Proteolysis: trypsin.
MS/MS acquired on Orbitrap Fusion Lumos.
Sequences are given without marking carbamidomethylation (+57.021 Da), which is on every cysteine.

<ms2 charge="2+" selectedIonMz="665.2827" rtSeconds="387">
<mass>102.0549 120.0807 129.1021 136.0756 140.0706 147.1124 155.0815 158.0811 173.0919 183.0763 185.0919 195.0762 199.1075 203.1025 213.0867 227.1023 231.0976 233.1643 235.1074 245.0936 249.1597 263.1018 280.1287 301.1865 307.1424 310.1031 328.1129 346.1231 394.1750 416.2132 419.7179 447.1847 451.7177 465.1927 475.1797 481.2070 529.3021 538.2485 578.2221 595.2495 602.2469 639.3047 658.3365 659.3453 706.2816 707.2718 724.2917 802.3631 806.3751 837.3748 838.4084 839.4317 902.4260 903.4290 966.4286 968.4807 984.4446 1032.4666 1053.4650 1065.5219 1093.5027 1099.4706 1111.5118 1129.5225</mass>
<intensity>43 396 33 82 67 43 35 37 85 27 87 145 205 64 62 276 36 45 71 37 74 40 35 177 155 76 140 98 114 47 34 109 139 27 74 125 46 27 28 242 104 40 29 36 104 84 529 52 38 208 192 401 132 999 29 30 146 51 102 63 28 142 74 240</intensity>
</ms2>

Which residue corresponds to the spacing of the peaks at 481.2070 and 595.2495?
Subtraction gives 114.0425, which matches the residue mass of asparagine (N) (114.0429).

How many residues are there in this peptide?
A total of 11 residues.

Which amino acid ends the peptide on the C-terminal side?
Lysine, written K.

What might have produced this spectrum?
ETDFIENSSCK (0.99)

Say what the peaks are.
{"147.11": "y1", "307.14": "y2", "394.18": "y3", "481.21": "y4", "595.25": "y5", "724.29": "y6", "837.37": "y7", "984.44": "y8", "1099.47": "y9", "231.10": "b2", "346.12": "b3", "129.10": "y1-H2O", "578.22": "y5-NH3", "706.28": "y6-H2O", "707.27": "y6-NH3", "966.43": "y8-H2O", "213.09": "b2-H2O", "328.11": "b3-H2O", "475.18": "b4-H2O", "102.05": "a1", "203.10": "a2", "120.08": "F immonium"}

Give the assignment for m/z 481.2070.
m/z: 481.2070 | Ion: y4 | Description: the last 4 residues (SSCK), charge 1+

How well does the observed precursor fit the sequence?
Referenced to the computed m/z of 665.2850, the error is -3.5 ppm.